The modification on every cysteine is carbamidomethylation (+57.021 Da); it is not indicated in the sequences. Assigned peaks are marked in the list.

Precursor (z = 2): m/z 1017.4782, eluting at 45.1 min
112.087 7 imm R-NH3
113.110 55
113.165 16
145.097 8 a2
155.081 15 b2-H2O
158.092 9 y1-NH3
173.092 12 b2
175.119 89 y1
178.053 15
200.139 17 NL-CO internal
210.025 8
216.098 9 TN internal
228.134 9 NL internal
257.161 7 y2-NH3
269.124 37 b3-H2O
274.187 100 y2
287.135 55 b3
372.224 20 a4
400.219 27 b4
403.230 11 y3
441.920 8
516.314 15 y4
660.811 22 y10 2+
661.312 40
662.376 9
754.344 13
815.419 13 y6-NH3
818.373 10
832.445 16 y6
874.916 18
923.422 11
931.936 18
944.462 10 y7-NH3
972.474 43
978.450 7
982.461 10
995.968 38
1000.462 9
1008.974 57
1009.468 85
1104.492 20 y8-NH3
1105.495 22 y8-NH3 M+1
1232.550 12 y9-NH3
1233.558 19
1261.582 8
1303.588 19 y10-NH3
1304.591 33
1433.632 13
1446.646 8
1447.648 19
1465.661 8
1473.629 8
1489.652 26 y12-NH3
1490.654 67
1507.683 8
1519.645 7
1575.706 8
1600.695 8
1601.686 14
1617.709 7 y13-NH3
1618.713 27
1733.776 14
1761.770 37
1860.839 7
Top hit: ATNLQGEAQCECRLEVR, probability 99%
Intensity explained: 44%
Bond coverage: 9 of 16
Source protein: Myosin-binding protein C, cardiac-type (Mybpc3, O70468)
Stretches of unproven order: A1-T2, Q5-E7, A8-E11, C12-R13

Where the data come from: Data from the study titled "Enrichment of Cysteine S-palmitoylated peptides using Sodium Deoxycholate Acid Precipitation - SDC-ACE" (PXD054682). Organisms in this study: Acyrthosiphon pisum and Mus musculus. Experimental condition: material: tissue membrane protein fraction (pooled TMT mix of six tissues); tmt channels: kidney, heart, brain, liver, brown adipose tissue, white adipose tissue (2 replicates each), tissue mixture; extract: SDC-ACE enriched de-palmitoylated peptides; method: TMTpro labelling, high pH RP fractionation, Orbitrap Exploris 480, HCD; fraction: high pH fraction 01. Digest: trypsin. Fragmented using HCD.